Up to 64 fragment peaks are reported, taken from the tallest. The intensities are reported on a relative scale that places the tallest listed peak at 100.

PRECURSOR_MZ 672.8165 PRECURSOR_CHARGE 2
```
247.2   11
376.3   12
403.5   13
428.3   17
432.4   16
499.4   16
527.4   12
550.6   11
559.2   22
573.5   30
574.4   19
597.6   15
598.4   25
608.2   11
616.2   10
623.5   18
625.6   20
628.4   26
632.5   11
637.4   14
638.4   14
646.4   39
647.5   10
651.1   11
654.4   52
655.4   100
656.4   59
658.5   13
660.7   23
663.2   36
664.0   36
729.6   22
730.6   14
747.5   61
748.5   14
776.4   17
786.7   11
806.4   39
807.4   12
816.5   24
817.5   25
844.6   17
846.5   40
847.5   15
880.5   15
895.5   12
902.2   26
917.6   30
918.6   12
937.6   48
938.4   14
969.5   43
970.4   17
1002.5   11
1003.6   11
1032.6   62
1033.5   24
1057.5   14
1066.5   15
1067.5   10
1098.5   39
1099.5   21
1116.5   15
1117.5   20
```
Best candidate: VFEYC[+57.0215]GSDVLR - very likely
Modified residues: carbamidomethylation on C5; Chemical formula: C59H89N15O19S; Monoisotopic mass: 1343.6180 Da; Mass error: +0.3 ppm; Explained intensity: 18%; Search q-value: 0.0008; Protein: arginine--tRNA ligase (CHLRE_03g143887v5, A0A2K3DV46); Position in protein: 160-170; Measured neutral mass: 1343.618 Da; Residues whose order the peaks leave open: G6-V9, L10-R11
Annotation: 969.5: y8; 1098.5: y9; 646.4: y6; 806.4: y7; 1099.5: y9 iso1; 623.5: y10^2; 970.4: y8 iso1; 1057.5: b9; 807.4: y7 iso1; 376.3: b3; 247.2: b2; 647.5: y6 iso1

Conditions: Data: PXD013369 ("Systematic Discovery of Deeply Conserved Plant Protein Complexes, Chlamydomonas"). The biological source of the sample is Chlamydomonas reinhardtii. Sample details: run type: fraction series; material: whole cells; fraction: 50. The peptides come from proteins digested with trypsin. Fragmented by CID. Expect fragment mass errors of up to 0.5 m/z.